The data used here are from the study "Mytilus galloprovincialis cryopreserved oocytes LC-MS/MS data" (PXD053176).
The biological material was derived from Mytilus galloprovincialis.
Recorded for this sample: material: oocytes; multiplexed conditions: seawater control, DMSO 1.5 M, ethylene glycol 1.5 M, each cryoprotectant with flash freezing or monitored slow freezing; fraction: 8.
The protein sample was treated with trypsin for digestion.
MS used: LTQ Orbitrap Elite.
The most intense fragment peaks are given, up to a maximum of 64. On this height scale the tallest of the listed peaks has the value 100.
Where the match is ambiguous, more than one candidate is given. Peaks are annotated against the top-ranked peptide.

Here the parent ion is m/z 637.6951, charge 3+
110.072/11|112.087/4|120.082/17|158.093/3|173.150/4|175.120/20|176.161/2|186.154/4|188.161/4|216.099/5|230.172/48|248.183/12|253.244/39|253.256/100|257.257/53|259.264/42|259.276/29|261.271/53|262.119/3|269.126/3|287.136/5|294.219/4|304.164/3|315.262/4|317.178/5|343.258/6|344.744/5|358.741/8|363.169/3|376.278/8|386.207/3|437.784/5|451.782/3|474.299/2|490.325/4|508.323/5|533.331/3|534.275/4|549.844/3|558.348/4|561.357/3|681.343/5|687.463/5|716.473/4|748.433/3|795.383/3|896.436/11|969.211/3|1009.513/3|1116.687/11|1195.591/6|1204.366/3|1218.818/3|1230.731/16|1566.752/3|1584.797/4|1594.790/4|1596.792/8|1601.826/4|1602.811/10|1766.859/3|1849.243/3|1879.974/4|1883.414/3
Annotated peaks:
  175.120 y1 +R
  304.164 y2 +E
  534.275 y4 +MV
  681.343 y5 +F
  795.383 y6 +N
  896.436 y7 +T
  1009.513 y8 +L
  1195.591 y9 +W
  294.219 b1^2 +(+229.16)-K(+229.16)
  716.473 b2 +E
  358.741 b2^2
  451.782 b3^2 +W
  508.323 b4^2 +L
  1116.687 b5 +T
  1230.731 b6 +N
  158.093 y1-NH3
  287.136 y2-NH3
  386.207 y3-NH3
  549.844 b5-H2O^2
  363.169 int TNF
  112.087 imm(R-NH3)
  120.082 imm(F)
  230.172 whole tag
Peptide: (+229.16)-K(+229.16)EWLTNFMVER (0.99)
Molecular formula: C82[13C]8H141N19[15N]2O22S
Theoretical neutral mass: 1910.0490 Da
Error: +7.6 ppm
Explained intensity: 29%
Protein's organism: Mytilus galloprovincialis
Precursor neutral mass: 1910.063 Da